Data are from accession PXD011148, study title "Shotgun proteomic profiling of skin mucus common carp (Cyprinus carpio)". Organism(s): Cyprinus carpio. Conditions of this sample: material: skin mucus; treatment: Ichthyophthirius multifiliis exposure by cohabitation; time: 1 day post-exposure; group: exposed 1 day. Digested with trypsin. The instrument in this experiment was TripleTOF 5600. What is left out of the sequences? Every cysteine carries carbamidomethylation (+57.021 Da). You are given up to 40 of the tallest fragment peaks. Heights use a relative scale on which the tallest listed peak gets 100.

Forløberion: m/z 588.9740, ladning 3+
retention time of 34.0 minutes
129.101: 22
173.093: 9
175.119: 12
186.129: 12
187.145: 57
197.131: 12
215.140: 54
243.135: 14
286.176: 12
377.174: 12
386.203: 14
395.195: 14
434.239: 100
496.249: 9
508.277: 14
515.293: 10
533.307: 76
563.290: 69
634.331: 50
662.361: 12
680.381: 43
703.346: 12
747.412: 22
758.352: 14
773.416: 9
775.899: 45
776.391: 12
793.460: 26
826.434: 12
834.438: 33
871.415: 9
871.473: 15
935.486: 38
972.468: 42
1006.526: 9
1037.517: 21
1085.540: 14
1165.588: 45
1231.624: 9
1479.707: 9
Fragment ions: 175.119 y(1) +R, 434.239 y(4) +GTT, 533.307 y(5) +V, 680.381 y(6) +F, 793.460 y(7) +L, 1037.517 y(9) +DE, 1165.588 y(10) +Q, 775.899 y(14)(2+), 215.140 b(2) +TL, 286.176 b(3) +A, 972.468 b(9), 1085.540 b(10) +L, 515.293 y(5)-H2O, 662.361 y(6)-H2O, 197.131 b(2)-H2O, 187.145 a(2), 243.135 int. EL, 386.203 int. AEGK
Top candidate: TLAEGKQDELFVGTTR
Certainty: 50%
Other possibilities: TIAEGKQDELFVGTTR (50%)
The I/L forms fit the peaks equally well.
Precursor neutral mass: 1763.900 Da